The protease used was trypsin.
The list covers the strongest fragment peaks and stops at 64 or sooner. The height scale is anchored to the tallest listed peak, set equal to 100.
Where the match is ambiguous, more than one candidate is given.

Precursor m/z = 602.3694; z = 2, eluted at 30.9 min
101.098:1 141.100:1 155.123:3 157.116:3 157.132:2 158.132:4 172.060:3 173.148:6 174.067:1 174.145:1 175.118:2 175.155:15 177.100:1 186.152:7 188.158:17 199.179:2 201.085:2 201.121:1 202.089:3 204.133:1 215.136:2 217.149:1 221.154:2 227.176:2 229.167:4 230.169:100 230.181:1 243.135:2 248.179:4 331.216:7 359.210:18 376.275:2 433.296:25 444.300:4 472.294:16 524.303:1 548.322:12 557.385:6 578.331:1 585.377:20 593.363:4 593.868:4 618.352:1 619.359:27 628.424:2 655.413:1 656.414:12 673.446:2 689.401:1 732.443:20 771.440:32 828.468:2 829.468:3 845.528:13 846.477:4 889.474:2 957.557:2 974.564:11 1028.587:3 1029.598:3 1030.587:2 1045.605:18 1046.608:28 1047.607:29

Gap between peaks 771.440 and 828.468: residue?
The difference is 57.028, which corresponds to glycine (G), residue mass 57.021.

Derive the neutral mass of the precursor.
First m/z − 1.00728, then × 2: 1202.724 Da.

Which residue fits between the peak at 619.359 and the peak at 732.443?
Spacing 113.084 -> leucine or isoleucine (L/I), residue mass 113.084.

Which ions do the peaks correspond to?
| m/z | ion |
|---|---|
| 199.179 | int LL-CO |
| 227.176 | int LL |
| 230.169 | tag ion |
| 331.216 | a1 |
| 359.210 | b1 |
| 376.275 | y1 |
| 433.296 | y2 |
| 444.300 | a2 |
| 472.294 | b2 |
| 548.322 | y3 |
| 557.385 | a3 |
| 585.377 | b3 |
| 593.363 | precursor-H2O^2 |
| 593.868 | precursor-H2O^2 isotope |
| 619.359 | y4 |
| 628.424 | a4 |
| 656.414 | b4 |
| 732.443 | y5 |
| 771.440 | b5 |
| 828.468 | b6 |
| 845.528 | y6 |

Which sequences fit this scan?
[TMT6plex]-ELLADGK[TMT6plex]
Estimated confidence: 99%

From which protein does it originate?
Chorismate-utilising enzyme C-terminal domain-containing protein (HaLaN_20976, A0A699ZL19, Haematococcus lacustris), residues 208 to 214.

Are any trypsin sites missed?
Zero.

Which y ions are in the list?
y1, y2, y3, y4, y5 and y6.

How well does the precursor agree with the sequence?
The theoretical value, m/z 602.3711, yields a relative error of -2.8 ppm.